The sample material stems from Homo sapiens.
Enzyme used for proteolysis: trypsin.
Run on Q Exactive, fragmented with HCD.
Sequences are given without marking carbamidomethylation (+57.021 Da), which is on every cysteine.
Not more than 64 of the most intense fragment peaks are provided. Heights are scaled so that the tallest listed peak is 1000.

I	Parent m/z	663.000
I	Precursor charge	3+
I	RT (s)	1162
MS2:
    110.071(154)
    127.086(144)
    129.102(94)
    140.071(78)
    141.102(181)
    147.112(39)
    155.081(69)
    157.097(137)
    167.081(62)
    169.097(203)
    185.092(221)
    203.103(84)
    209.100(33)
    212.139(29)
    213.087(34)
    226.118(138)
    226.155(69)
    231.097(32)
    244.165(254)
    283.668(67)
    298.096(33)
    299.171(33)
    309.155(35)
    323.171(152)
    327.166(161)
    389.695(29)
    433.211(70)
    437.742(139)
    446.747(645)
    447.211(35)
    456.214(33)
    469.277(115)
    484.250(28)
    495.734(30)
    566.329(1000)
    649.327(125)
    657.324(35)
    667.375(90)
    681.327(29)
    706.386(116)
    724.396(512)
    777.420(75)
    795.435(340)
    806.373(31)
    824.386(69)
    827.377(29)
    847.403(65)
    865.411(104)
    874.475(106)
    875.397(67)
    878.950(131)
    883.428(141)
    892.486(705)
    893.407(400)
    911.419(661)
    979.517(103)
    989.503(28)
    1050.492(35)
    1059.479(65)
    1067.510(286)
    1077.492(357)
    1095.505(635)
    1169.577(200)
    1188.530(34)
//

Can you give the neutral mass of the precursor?
The value is 1985.978 Da, the product of (m/z − 1.00728) and 3.

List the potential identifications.
ETPRPEGGSPSPAGTPPQPK
Confidence: 99%

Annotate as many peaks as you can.
y5 = 566.329 | y9 = 892.486 | b9 = 911.419 | y9²⁺ = 446.747 | b11 = 1095.505 | y7 = 724.396 | b9-H2O = 893.407 | b11-H2O = 1077.492 | y8 = 795.435 | a11 = 1067.510 | y2 = 244.165 | internal SP = 185.092 | internal PA = 169.097 | internal PA-CO = 141.102 | internal PAGT = 327.166 | internal PPQ = 323.171 | a9 = 883.428 | y9-H2O²⁺ = 437.742 | internal PQ = 226.118 | internal SP-CO = 157.097 | y18²⁺ = 878.950 | y7-H2O = 706.386 | y4 = 469.277 | y9-H2O = 874.475 | y10 = 979.517 | y1-H2O = 129.102 | y6 = 667.375 | a2 = 203.103 | y8-H2O = 777.420 | y2-H2O = 226.155 | b8 = 824.386 | y5²⁺ = 283.668 | internal SP-H2O = 167.081 | y1 = 147.112 | b9-H2O²⁺ = 447.211 | p-NH3³⁺ = 657.324 | b2-H2O = 213.087 | b9²⁺ = 456.214 | b2 = 231.097 | b8-H2O = 806.373 | b10-H2O²⁺ = 495.734 | b4 = 484.250